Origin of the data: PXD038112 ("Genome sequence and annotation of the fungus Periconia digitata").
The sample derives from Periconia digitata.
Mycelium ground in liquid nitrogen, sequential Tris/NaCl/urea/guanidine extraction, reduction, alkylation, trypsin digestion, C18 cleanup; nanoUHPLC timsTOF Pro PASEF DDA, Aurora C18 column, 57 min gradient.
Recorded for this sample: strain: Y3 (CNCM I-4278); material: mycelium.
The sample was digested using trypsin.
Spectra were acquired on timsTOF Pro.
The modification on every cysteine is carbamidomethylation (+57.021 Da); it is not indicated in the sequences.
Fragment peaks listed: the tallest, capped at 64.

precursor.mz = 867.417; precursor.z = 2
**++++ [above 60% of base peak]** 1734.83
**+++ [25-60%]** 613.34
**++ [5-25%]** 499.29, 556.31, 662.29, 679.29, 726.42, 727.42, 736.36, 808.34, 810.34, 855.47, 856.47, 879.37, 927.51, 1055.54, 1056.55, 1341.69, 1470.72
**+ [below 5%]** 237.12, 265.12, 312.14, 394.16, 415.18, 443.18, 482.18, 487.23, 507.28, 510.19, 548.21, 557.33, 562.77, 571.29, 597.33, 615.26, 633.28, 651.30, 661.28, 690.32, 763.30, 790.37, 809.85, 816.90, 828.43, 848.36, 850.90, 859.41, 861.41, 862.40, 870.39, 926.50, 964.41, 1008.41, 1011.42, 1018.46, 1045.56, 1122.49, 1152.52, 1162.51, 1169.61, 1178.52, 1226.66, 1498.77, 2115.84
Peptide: TYEDGLEAELGGPGAVR
How sure: 99%
Mods: none
Intensity explained: 30%
Source protein: Uncharacterized protein (PDIGIT_LOCUS12589, A0A9W4UNX7)
Order not shown by the fragments: D4-L6, P13-R17
Fragment assignments:
* 613.34 = y7
* 808.34 = b7
* 556.31 = y6
* 679.29 = b6
* 726.42 = y8
* 499.29 = y5
* 1055.54 = y11
* 879.37 = b8
* 855.47 = y9
* 237.12 = a2
* 548.21 = b5-H2O
* 926.50 = y10
* 661.28 = b6-H2O
* 651.30 = a6
* 1008.41 = b9
* 816.90 = y16++
* 265.12 = b2
* 1178.52 = b11
* 394.16 = b3